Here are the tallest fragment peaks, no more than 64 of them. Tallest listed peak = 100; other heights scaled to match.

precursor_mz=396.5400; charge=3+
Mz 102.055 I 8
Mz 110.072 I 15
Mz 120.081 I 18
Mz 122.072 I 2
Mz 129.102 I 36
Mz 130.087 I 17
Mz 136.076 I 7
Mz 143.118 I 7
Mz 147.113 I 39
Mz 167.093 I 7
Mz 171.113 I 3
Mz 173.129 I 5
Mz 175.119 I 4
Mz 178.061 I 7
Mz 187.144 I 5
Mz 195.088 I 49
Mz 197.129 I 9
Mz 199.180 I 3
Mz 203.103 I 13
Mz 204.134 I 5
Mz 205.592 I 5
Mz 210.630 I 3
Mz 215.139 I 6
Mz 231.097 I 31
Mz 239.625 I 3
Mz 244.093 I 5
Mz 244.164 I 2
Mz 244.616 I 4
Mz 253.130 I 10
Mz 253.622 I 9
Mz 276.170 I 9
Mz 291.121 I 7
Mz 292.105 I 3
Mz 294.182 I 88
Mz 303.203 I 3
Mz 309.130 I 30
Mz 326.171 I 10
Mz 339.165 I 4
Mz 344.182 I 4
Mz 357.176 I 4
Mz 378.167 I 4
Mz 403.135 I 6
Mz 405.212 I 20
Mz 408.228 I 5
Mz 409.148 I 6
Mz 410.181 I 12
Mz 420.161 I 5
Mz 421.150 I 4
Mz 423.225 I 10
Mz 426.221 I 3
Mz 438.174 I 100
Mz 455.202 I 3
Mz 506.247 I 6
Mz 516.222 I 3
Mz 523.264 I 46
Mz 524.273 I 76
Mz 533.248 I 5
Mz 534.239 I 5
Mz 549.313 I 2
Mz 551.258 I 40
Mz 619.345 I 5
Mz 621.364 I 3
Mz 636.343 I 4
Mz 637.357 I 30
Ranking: {"GHNEIITEFK": "99%"}
Mods: none | Molecular formula: C53H82N14O17 | Mass error: -0.1 ppm | Matched intensity: 86% | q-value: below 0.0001 | From protein: Inosose isomerase (iolI, P42419) | Protein positions: 78-87 | Protein's organism: Bacillus subtilis | Residues whose order the peaks leave open: G1-H2
Peak labels:
mz,ion
147.11,y1
294.18,y2
423.23,y3
524.27,y4
637.36,y5
195.09,b2
309.13,b3
438.17,b4
551.26,b5
129.10,y1-H2O
130.09,y1-NH3
276.17,y2-H2O
405.21,y3-H2O
619.35,y5-H2O
291.12,b3-H2O
292.11,b3-NH3
420.16,b4-H2O
421.15,b4-NH3
533.25,b5-H2O
167.09,a2
410.18,a4
523.26,a5
187.14,IT-CO internal
197.13,IT-H2O internal
203.10,TE-CO internal
215.14,IT internal
231.10,TE internal
244.09,NE internal
326.17,ITE-H2O internal
339.17,NEI-H2O internal
344.18,ITE internal
357.18,NEI internal
378.17,TEF internal
102.06,Imm-E
110.07,Imm-H
120.08,Imm-F

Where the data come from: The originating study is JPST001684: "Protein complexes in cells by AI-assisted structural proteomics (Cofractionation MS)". The sample is from Bacillus subtilis subsp. subtilis str. 168. Cleaved with trypsin. Spectra from Q Exactive.